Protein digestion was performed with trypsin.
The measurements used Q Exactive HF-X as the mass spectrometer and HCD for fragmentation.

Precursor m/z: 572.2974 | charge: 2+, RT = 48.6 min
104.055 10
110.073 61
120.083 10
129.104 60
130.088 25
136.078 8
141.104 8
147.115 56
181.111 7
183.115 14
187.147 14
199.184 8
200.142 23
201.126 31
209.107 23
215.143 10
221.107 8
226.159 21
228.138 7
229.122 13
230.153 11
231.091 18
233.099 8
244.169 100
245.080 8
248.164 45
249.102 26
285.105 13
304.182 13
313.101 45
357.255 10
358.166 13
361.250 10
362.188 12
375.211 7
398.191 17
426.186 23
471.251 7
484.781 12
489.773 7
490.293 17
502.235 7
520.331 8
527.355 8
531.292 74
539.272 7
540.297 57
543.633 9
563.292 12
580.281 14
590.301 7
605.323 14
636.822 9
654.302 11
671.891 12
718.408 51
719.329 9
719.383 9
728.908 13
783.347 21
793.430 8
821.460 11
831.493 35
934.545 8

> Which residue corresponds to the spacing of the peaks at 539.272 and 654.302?
The gap equals 115.030 and corresponds to aspartate (D), which has a residue mass of 115.027.

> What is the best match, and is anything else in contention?
- [Formyl]-M[Oxidation]HILDEITK - 90%

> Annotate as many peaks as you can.
104.055 = imm. M; 110.073 = imm. H; 129.104 = y1-18; 130.088 = y1-17; 147.115 = y1; 230.153 = y2-18; 248.164 = y2; 249.102 = b2-64; 285.105 = a2; 313.101 = b2; 358.166 = int LDE; 361.250 = y3; 362.188 = b3-64; 398.191 = a3; 426.186 = b3; 471.251 = int ILDE; 484.781 = y8^2+; 490.293 = y4; 539.272 = b4; 540.297 = p-64^2+; 563.292 = p-18^2+; 590.301 = b5-64; 605.323 = y5; 654.302 = b5; 718.408 = y6; 783.347 = b6; 831.493 = y7

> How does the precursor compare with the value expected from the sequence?
We calculate m/z 572.2894, so the error is +14.1 ppm.